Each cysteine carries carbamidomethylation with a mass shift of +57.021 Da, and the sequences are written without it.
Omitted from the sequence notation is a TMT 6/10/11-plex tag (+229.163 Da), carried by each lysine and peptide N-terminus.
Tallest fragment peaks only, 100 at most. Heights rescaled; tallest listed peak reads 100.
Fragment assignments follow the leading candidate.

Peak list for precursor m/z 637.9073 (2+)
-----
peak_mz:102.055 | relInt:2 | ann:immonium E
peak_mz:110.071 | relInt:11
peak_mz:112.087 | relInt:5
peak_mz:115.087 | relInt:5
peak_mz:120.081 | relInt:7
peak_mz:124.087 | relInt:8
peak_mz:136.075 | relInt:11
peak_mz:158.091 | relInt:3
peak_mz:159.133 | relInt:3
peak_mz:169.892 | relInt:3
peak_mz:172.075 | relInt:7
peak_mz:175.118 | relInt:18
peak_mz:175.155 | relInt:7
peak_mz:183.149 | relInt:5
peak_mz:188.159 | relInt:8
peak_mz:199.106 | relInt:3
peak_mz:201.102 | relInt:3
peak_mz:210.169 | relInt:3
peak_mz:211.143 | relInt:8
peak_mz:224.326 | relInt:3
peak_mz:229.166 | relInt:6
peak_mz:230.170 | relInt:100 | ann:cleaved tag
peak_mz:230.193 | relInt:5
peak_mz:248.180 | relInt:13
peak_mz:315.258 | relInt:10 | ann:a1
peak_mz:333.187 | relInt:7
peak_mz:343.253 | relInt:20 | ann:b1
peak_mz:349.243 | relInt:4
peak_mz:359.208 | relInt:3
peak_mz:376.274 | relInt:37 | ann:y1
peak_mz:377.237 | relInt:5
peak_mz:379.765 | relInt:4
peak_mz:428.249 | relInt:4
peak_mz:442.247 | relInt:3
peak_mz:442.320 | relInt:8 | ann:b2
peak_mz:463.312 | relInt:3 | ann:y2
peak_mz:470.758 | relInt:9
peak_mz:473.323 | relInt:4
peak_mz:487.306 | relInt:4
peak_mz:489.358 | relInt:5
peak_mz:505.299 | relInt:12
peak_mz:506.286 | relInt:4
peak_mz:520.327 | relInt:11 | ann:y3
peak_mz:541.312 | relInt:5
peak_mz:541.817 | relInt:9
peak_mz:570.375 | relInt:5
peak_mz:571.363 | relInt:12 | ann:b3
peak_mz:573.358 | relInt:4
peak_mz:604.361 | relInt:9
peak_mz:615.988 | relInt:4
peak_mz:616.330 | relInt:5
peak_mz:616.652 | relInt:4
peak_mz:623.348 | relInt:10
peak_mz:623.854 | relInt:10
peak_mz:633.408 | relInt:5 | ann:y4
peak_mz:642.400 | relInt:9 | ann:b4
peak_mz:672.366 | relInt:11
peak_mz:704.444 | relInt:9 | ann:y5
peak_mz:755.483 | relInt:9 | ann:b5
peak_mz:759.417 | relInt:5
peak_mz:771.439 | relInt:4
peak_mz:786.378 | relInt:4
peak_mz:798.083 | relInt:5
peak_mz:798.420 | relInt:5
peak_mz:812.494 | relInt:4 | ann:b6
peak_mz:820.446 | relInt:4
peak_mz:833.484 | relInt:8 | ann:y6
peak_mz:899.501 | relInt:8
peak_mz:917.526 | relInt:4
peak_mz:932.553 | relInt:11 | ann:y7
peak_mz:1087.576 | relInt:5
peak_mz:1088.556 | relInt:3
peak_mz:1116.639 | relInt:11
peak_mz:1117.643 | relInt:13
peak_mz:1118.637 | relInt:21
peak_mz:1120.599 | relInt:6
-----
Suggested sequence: LVEALGSK
Chance of being right: 99%
Calculated mass: 1273.8011 Da; Precursor mass error: -0.9 ppm; Protein match: FAM3 metabolism regulating signaling molecule B (FAM3B, A0A8V0YLP6); Residues: 236-243; Measured neutral mass: 1273.800 Da; Order not fixed by the main ion series: none

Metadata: The biological source of the sample is Gallus gallus. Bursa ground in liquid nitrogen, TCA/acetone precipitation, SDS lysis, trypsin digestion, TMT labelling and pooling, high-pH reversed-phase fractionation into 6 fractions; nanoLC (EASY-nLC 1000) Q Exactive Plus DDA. Sample details: strain: specific-pathogen-free chicken; material: bursa of Fabricius; fraction: 8. Proteins were cut into peptides with trypsin. Measured on Q Exactive Plus (HCD).